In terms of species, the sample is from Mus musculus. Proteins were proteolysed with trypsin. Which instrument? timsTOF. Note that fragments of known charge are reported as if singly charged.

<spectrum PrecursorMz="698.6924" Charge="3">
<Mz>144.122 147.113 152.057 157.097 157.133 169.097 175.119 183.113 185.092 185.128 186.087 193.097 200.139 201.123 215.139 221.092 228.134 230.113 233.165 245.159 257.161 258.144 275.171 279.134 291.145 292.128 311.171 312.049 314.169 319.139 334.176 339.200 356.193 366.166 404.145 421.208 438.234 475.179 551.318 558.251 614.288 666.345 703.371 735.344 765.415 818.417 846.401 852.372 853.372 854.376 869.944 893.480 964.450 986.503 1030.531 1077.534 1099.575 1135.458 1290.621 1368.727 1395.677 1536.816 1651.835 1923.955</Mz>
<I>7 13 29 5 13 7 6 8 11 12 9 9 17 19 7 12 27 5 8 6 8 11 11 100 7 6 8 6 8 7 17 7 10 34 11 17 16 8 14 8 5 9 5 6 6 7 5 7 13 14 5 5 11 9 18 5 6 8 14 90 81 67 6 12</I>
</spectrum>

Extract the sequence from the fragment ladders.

The precursor sits at m/z 698.6924 with charge 3+, so the neutral mass is 2093.055 Da.

y ions read from the C-terminal end; the starting point is water plus a proton (19.018):
y1 147.113: +128.095 = K
y2 275.171: +128.058 = Q
y3 438.234: +163.063 = Y
y4 551.318: +113.084 = L/I
y5 666.345: +115.027 = D
y6 765.415: +99.070 = V
y7 893.480: +128.065 = Q
y8 1030.531: +137.051 = H
y ion 1368.727: +338.196 = a gap of unknown composition
y ion 1536.816: +168.089 = a gap consistent with A + P
y ion 1651.835: +115.019 = D
y ion 1923.955: +272.120 = a gap of unknown composition
Spacing between the final y ion and MH+: 170.11 = L/I with the terminal +57.02

b series from the N-terminal end, starting value H+ (1.007):
b2 228.134: +227.127 = a gap consistent with A + R, or L/I + N, or Q + V
b3 356.193: +128.059 = Q
b5 558.251: +202.058 = a gap consistent with A + M, or D + S

Across the two ladders, b 228.134 to the complement of y 1923.955: 57.02 = G
Across the two ladders, b 356.193 to the complement of y 1651.835: 87.04 = S

What the steps support is (cam)-LGQSD[168.089][338.196]HQVDLYQK; they leave the rest open. Mass does not tell L from I, so L stands for either.

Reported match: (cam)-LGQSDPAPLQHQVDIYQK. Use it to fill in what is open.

Gap 168.089 -> PA (168.090)
Gap 338.196 -> PLQ (338.195)
Total: 2093.054 Da calculated, 2093.055 Da from the precursor.

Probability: 0.85
Fragment matches:
147.113: y1
275.171: y2
438.234: y3
551.318: y4
666.345: y5
765.415: y6
893.480: y7
1030.531: y8
1368.727: y11
1536.816: y13
1651.835: y14
869.944: y15++
1923.955: y17
228.134: b2
356.193: b3
558.251: b5
257.161: y2-H2O
258.144: y2-NH3
421.208: y3-NH3
200.139: a2
339.200: int PLQ